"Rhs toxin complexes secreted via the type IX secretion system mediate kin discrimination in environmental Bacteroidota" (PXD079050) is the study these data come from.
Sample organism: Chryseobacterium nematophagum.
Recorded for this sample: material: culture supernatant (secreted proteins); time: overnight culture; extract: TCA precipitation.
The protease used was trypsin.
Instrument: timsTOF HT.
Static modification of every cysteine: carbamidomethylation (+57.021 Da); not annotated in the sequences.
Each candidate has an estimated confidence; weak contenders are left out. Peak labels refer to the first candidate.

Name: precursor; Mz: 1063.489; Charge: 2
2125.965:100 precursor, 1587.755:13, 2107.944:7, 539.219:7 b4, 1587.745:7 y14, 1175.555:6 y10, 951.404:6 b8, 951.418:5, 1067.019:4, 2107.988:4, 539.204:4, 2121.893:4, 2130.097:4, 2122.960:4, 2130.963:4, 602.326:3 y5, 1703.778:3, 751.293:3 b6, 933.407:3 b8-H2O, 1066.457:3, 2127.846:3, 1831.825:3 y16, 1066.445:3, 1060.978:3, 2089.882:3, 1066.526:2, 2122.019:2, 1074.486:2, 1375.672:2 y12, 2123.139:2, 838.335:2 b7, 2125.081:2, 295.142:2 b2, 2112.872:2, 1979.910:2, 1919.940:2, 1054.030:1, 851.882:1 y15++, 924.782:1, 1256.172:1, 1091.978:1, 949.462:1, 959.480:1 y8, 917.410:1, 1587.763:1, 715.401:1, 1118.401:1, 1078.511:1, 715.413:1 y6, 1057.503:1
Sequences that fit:
1) FFEDPDSISEDEINEALR: 99%
PTMs: none
Formula: C92H136N22O36
Calculated mass: 2124.9488 Da
Bond coverage: 9 of 17
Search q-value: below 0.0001